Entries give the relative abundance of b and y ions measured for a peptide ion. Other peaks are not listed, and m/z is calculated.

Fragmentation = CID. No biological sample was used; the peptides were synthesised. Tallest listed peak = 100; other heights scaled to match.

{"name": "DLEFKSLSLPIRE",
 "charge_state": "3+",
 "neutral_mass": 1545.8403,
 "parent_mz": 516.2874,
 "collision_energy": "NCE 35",
 "peaks": [[659.872, 100, "y_11^2"], [257.653, 50, "y_4^2"], [595.351, 29, "y_10^2"], [229.118, 13, "b_2"], [1033.556, 13, "b_9"], [417.246, 12, "y_3"], [920.472, 12, "b_8"], [714.414, 10, "y_6"], [358.161, 9, "b_3"], [700.401, 7, "b_12^2"], [833.440, 7, "b_7"], [304.162, 6, "y_2"], [314.195, 6, "y_5^2"], [505.229, 6, "b_4"], [627.382, 6, "y_5"], [460.740, 5, "b_8^2"], [633.324, 4, "b_5"], [521.816, 3, "y_9^2"], [414.253, 2, "y_7^2"], [565.808, 2, "b_10^2"], [720.356, 2, "b_6"], [457.769, 1, "y_8^2"], [716.414, 1, "y_12^2"]]}

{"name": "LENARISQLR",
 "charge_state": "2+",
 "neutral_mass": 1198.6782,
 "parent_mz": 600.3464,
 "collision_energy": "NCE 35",
 "peaks": [[479.283, 100, "y_8^2"], [543.804, 37, "y_9^2"], [616.378, 29, "y_5"], [503.294, 24, "y_4"], [1025.574, 24, "b_9"], [584.315, 22, "b_5"], [912.490, 11, "b_8"], [422.262, 10, "y_7^2"], [175.119, 8, "y_1"], [416.262, 8, "y_3"], [697.399, 8, "b_6"], [784.431, 7, "b_7"], [957.559, 7, "y_8"], [243.134, 6, "b_2"], [357.177, 5, "b_3"], [428.214, 5, "b_4"], [288.203, 4, "y_2"], [386.743, 4, "y_6^2"], [456.749, 4, "b_8^2"], [513.291, 4, "b_9^2"], [772.479, 2, "y_6"], [308.692, 1, "y_5^2"], [392.719, 1, "b_7^2"], [843.516, 1, "y_7"]]}

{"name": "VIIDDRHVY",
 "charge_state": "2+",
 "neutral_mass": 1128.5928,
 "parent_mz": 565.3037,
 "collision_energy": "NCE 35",
 "peaks": [[474.767, 100, "b_8^2"], [556.298, 88, "b_5"], [425.233, 37, "b_7^2"], [917.448, 37, "y_7"], [849.458, 36, "b_7"], [459.227, 34, "y_7^2"], [402.685, 22, "y_6^2"], [804.363, 20, "y_6"], [689.337, 15, "y_5"], [441.271, 14, "b_4"], [515.769, 13, "y_8^2"], [574.310, 12, "y_4"], [213.160, 11, "b_2"], [182.081, 10, "y_1"], [356.703, 9, "b_6^2"], [418.208, 9, "y_3"], [281.150, 8, "y_2"], [345.172, 8, "y_5^2"], [948.526, 6, "b_8"], [326.244, 4, "b_3"], [712.399, 3, "b_6"]]}

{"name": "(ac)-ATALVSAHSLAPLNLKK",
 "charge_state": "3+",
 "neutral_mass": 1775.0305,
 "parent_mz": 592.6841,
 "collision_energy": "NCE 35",
 "peaks": [[745.956, 100, "y_14^2"], [689.414, 85, "y_13^2"], [639.880, 37, "y_12^2"], [781.475, 28, "y_15^2"], [712.472, 19, "y_6"], [286.140, 14, "b_3"], [399.224, 13, "b_4"], [356.739, 11, "y_6^2"], [751.422, 10, "b_15^2"], [581.317, 9, "b_12^2"], [783.509, 9, "y_7"], [831.999, 8, "y_16^2"], [498.292, 7, "b_5"], [215.103, 4, "b_2"], [392.258, 4, "y_7^2"], [497.272, 4, "b_10^2"], [880.452, 4, "b_9"], [1064.573, 4, "b_11"], [560.846, 3, "y_10^2"], [993.536, 3, "b_10"], [492.316, 2, "y_9^2"], [502.335, 2, "y_4"], [615.419, 2, "y_5"], [983.625, 2, "y_9"], [388.292, 1, "y_3"], [440.730, 1, "b_9^2"], [532.790, 1, "b_11^2"], [637.859, 1, "b_13^2"], [793.420, 1, "b_8"], [896.593, 1, "y_8"]]}

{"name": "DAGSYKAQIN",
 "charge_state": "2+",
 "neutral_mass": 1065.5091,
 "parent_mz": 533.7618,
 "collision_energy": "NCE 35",
 "peaks": [[934.463, 100, "b_9"], [821.379, 58, "b_8"], [736.399, 56, "y_6"], [440.730, 28, "y_8^2"], [467.735, 28, "b_9^2"], [880.452, 26, "y_8"], [476.248, 23, "y_9^2"], [573.336, 22, "y_5"], [331.125, 20, "b_4"], [246.145, 18, "y_2"], [823.431, 14, "y_7"], [494.188, 13, "b_5"], [445.241, 12, "y_4"], [693.320, 11, "b_7"], [622.283, 10, "b_6"], [187.071, 9, "b_2"], [411.193, 8, "b_8^2"], [244.093, 6, "b_3"], [374.203, 5, "y_3"], [311.645, 4, "b_6^2"], [368.703, 3, "y_6^2"], [412.219, 3, "y_7^2"], [287.171, 1, "y_5^2"], [347.164, 1, "b_7^2"]]}